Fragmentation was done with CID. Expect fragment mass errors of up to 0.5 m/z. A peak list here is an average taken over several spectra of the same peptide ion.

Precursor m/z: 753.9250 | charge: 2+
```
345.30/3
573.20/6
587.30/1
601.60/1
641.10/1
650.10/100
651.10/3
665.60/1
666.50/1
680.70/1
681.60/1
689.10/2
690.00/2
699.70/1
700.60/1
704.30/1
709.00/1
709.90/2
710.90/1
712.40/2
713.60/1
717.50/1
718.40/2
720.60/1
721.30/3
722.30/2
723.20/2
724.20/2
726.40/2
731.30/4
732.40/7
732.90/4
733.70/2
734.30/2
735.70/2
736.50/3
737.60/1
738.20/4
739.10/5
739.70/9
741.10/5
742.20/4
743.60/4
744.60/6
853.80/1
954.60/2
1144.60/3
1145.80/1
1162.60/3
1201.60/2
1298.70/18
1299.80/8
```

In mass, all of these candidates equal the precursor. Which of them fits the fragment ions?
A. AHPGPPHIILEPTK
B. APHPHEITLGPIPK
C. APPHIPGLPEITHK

Final answer: A, AHPGPPHIILEPTK.

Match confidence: secure, 99%
Peaks accounted for: y12++ = 650.10, b11 = 1162.60, y12 = 1298.70, y12 iso1 = 1299.80